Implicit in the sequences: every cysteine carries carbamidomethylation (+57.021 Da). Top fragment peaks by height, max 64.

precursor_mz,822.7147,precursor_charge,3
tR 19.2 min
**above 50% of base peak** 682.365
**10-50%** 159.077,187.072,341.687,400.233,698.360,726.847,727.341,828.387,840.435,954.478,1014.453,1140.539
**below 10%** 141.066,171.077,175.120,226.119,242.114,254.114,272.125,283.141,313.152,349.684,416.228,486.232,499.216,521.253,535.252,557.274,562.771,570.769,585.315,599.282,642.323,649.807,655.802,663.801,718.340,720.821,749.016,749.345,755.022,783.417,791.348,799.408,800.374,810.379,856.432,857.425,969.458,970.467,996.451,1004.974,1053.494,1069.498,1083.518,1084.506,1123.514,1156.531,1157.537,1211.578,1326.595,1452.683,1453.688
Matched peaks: [(175.12, "y1"), (400.23, "y4"), (585.32, "y6"), (682.37, "y7"), (341.69, "y7++"), (783.42, "y8"), (840.44, "y9"), (954.48, "y10"), (1083.52, "y11"), (1140.54, "y12"), (570.77, "y12++"), (1211.58, "y13"), (1452.68, "y16"), (726.85, "y16++"), (969.46, "y21++"), (1004.97, "y22++"), (187.07, "b2"), (828.39, "b9"), (1014.45, "b11"), (1326.60, "b15"), (663.80, "b15++"), (1123.51, "y12-NH3"), (718.34, "y16-NH3++"), (810.38, "b9-H2O"), (996.45, "b11-H2O"), (499.22, "b11-NH3++"), (159.08, "a2"), (272.13, "a3"), (171.08, "internal P[Oxidation]G"), (226.12, "internal QP"), (242.11, "internal P[Oxidation]GA"), (283.14, "internal PGQ"), (313.15, "internal P[Oxidation]GAA"), (1453.69, "y16 iso1")]
Peptide call: GEP[Oxidation]GTAGNKGEP[Oxidation]GAAGENGTPGQPGAR, 0.70
Precursor neutral mass: 2465.122 Da

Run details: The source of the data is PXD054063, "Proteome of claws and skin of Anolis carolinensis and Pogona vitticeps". The study covers Anolis carolinensis and Pogona vitticeps. Experimental condition: material: back skin. The enzyme used for digestion was trypsin. Fragmentation: HCD; instrument: Orbitrap Exploris 480.